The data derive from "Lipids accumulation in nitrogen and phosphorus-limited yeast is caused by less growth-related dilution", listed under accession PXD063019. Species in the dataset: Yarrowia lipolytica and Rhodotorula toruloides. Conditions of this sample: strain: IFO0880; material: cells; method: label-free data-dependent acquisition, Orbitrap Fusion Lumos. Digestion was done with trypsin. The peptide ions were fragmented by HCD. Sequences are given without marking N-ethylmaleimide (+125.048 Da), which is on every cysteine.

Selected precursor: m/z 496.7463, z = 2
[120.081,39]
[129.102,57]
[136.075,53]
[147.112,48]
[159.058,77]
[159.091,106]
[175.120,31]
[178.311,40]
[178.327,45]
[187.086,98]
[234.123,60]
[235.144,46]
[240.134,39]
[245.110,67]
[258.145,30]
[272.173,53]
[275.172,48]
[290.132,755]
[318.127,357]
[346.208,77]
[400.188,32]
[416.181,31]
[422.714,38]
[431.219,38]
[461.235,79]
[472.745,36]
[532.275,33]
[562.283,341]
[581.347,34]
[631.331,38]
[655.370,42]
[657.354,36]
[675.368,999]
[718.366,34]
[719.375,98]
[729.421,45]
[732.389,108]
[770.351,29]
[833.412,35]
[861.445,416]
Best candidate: MWLTDAQK (prob. 99%)
Mods: none
Elemental formula: C44H69N11O13S
Precursor mass error: -1.7 ppm
Explained intensity: 73%
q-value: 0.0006
Observed mass: 991.478 Da
Interpreted peaks: 147.112 -> y1 | 275.172 -> y2 | 346.208 -> y3 | 461.235 -> y4 | 562.283 -> y5 | 675.368 -> y6 | 861.445 -> y7 | 318.127 -> b2 | 129.102 -> y1-H2O | 258.145 -> y2-NH3 | 657.354 -> y6-H2O | 422.714 -> y7-NH3++ | 290.132 -> a2 | 159.091 -> Imm-W